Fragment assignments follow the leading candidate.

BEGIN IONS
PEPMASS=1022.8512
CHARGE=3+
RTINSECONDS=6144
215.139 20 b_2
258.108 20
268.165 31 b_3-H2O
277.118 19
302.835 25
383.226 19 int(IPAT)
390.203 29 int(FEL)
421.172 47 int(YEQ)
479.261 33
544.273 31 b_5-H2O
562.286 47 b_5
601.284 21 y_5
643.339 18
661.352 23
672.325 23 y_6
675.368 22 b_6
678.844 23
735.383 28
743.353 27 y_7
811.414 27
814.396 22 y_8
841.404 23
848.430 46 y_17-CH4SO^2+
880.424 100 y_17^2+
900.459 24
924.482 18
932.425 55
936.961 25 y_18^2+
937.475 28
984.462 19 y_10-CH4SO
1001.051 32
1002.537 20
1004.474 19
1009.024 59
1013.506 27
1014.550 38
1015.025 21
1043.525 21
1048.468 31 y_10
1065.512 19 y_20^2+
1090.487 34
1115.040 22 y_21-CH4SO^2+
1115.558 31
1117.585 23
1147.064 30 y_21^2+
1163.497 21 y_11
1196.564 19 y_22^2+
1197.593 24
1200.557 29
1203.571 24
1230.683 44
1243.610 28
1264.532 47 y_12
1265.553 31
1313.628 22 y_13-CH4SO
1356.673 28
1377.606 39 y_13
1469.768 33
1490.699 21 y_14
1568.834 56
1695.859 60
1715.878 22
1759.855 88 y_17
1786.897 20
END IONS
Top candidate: LTAFELVYEQIPATLITDSM(ox)AAAAM(ox)AHR (almost certain)
PTMs: oxidation on M20 and oxidation on M25
Backbone bonds with an ion: 16 of 27
Protein match: Methylthioribose-1-phosphate isomerase (Mri1, Q9CQT1)
Organism: Mus musculus
Observed mass: 3065.532 Da

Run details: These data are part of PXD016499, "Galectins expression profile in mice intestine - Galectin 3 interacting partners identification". In terms of species, the sample is from Mus musculus. Recorded for this sample: strain: C57BL/6; material: jejunum enterocytes. Proteolytic enzyme: trypsin. Ions fragmented via HCD.